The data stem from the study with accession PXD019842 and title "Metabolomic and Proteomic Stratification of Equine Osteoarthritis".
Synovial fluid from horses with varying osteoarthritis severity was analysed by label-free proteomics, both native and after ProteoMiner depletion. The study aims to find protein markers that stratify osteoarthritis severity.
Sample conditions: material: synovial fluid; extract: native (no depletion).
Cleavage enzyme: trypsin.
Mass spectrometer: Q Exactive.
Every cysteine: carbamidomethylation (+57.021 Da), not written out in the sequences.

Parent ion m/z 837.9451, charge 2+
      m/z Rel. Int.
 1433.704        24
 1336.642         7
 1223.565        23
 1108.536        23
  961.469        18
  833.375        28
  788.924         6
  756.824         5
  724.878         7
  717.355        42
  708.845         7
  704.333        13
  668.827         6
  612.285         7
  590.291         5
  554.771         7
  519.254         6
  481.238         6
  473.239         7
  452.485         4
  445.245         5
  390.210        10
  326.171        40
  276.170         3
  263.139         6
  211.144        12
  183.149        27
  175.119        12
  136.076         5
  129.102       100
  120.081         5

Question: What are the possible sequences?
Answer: LKPLDFKENAEQSR
P(correct): 0.99

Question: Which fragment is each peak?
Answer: 717.355: y12++; 326.171: PLD internal; 833.375: y7+; 183.149: PL-CO internal; 1433.704: y12+; 1108.536: y9+; 1223.565: y10+; 961.469: y8+; 704.333: y6+; 211.144: PL internal; 175.119: y1+; 390.210: y3+; 554.771: y9++; 473.239: PLDF internal; 612.285: y10++; 708.845: y12-NH3++; 1336.642: y11+; 519.254: y4+; 668.827: y11++; 481.238: y8++; 590.291: y5+; 120.081: immonium F; 276.170: FK internal

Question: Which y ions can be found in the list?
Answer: y1, y3, y4, y5, y6, y7, y8, y9, y10, y11 and y12.

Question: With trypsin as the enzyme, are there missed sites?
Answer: 1 (after K7).

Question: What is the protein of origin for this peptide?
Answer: Antithrombin-III (SERPINC1, A0A9L0S3J2), residues 264 to 277.

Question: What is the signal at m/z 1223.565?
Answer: m/z: 1223.565 | Ion: y10+ | Description: the last 10 residues (DFKENAEQSR), charge 1+